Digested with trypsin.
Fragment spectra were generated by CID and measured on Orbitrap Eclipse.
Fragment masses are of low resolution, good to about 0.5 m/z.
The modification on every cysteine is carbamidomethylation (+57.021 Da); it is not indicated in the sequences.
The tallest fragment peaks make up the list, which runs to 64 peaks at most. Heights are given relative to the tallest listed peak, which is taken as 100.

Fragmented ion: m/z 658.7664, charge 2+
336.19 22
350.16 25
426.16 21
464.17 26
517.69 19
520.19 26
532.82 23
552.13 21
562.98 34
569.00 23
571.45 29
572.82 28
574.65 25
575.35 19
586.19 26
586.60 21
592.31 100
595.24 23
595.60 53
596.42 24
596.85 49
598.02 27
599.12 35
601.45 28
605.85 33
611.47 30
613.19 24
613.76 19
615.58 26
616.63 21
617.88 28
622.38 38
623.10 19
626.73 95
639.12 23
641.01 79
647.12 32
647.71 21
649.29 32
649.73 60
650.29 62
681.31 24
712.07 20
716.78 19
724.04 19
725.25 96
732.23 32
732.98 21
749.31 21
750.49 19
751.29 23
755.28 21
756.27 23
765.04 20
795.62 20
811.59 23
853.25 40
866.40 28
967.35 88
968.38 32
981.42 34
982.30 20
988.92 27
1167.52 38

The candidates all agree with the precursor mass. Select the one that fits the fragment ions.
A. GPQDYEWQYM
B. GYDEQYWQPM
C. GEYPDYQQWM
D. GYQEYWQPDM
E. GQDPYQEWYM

Which one? C, GEYPDYQQWM. How many b and y ions does each candidate match? 2 for A, 5 for B, 10 for C, 3 for D and 2 for E.

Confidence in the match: 0.99
Ion assignments: 336.19 y2 +WM, 464.17 y3 +Q, 592.31 y4 +Q, 755.28 y5 +Y, 967.35 y7 +PD, 350.16 b3 +GEY, 725.25 b6 +PDY, 853.25 b7 +Q, 981.42 b8 +Q, 1167.52 b9 +W, 649.73 p-H2O(2+), 968.38 y7+i, 982.30 b8+i